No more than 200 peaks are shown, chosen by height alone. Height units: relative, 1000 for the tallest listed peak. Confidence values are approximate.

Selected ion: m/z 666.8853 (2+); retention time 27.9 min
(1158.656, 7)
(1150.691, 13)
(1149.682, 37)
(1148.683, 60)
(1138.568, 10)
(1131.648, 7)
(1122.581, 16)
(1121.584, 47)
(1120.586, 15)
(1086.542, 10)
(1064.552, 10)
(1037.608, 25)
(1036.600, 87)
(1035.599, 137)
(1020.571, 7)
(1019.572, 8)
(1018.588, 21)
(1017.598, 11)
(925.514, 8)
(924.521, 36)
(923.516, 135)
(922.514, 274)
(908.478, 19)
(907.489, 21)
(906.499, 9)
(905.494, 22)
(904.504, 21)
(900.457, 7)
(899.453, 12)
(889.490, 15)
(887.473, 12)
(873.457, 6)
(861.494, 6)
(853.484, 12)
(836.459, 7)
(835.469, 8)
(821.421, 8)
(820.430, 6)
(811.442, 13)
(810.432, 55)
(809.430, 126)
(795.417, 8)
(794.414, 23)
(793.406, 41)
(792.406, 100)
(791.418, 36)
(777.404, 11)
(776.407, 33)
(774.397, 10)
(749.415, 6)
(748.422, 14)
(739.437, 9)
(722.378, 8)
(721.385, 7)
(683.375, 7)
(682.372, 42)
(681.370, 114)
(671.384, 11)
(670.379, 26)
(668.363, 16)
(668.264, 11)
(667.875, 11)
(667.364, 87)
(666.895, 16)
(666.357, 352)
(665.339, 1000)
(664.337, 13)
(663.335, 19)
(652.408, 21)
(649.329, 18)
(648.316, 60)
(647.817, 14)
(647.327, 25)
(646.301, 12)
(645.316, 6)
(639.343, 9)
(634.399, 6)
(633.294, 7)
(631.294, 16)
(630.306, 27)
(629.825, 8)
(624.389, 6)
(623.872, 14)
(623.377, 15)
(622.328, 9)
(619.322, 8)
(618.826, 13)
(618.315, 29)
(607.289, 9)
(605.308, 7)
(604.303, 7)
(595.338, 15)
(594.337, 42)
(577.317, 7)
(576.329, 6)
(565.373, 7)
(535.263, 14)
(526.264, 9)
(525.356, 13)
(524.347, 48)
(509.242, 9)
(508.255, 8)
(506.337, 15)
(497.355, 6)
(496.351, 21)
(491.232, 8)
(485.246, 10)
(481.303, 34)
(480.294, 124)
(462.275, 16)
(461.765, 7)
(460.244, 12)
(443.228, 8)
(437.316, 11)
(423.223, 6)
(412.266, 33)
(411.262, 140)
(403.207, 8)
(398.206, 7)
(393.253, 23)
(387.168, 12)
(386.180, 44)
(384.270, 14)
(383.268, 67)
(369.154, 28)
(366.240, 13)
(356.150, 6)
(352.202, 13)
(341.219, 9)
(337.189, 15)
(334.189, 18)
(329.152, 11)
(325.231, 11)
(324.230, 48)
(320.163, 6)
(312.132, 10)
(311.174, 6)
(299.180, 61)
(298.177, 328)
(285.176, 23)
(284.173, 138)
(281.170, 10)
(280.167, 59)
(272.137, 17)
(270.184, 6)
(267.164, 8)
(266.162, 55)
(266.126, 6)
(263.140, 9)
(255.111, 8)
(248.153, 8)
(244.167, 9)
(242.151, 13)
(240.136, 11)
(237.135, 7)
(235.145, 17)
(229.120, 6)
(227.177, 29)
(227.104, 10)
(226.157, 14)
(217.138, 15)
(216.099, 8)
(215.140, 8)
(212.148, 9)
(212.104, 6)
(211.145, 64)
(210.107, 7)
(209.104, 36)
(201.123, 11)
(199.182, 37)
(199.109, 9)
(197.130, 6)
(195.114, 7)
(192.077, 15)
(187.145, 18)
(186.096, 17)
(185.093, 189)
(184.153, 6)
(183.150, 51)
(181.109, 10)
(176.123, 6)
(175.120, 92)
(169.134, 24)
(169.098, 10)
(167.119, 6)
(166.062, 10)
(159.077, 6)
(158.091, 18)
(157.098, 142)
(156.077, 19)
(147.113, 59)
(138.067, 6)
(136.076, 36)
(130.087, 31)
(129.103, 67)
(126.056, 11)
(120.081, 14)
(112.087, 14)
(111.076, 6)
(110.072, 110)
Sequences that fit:
  SPLLLQSNPVHK | 0.99
Theoretical neutral mass: 1331.7561 Da | Matched intensity: 55% | Cleavages seen: 10 of 11 | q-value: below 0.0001 | Observed mass: 1331.756 Da | Stretches of unproven order: P9-V10
Annotation: imm. H = 110.072, imm. H 13C = 111.076, y1-H2O+ = 129.103, y1-NH3+ = 130.087, y1+ = 147.113, a2+ = 157.098, internal PV-CO = 169.134, internal PL-CO = 183.150, internal PL-CO 13C = 184.153, b2+ = 185.093, b2+ 13C = 186.096, internal PV = 197.130, internal LL-CO = 199.182, internal PL = 211.145, internal NP = 212.104, internal PL 13C = 212.148, internal QS = 216.099, internal LL = 227.177, internal VH = 237.135, internal LQ = 242.151, y2-H2O+ = 266.162, y2-H2O+ 13C = 267.164, a3+ = 270.184, b3-H2O+ = 280.167, b3-H2O+ 13C = 281.170, y2+ = 284.173, y2+ 13C = 285.176, b3+ = 298.177, b3+ 13C = 299.180, internal NPV = 311.174, internal PLL = 324.230, internal PLL 13C = 325.231, internal PVH = 334.189, a4+ = 383.268, a4+ 13C = 384.270, b4-H2O+ = 393.253, internal SNPV = 398.206, b4+ = 411.262, b4+ 13C = 412.266, internal PLLL = 437.316, internal LQSN = 443.228, y8++ = 461.765, y4+ = 480.294, a5+ = 496.351, a5+ 13C = 497.355, b5-H2O+ = 506.337, b5+ = 524.347, b5+ 13C = 525.356, internal PLLLQ = 565.373, y5-NH3+ = 577.317, y5+ = 594.337, y5+ 13C = 595.338, y11++ = 623.377, b6-H2O+ = 634.399, b6+ = 652.408, y6+ = 681.370, y6+ 13C = 682.372, y6+ 13C2 = 683.375, b7+ = 739.437, y7-H2O+ = 791.418, y7-NH3+ = 792.406, y7-NH3+ 13C = 793.406, y7-NH3+ 13C2 = 794.414, y7-NH3+ 13C3 = 795.417, y7+ = 809.430, y7+ 13C = 810.432, y7+ 13C2 = 811.442, b8-H2O+ = 835.469, b8-NH3+ = 836.459, b8+ = 853.484, y8-H2O+ = 904.504, y8-NH3+ = 905.494, y8-NH3+ 13C = 906.499, y8+ = 922.514, y8+ 13C = 923.516, y8+ 13C2 = 924.521, y9+ = 1035.599, y9+ 13C = 1036.600, y9+ 13C2 = 1037.608, y10-NH3+ = 1131.648, y10+ = 1148.683, y10+ 13C = 1149.682, y10+ 13C2 = 1150.691

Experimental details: Proteins were proteolysed with trypsin. The fragmentation method was HCD.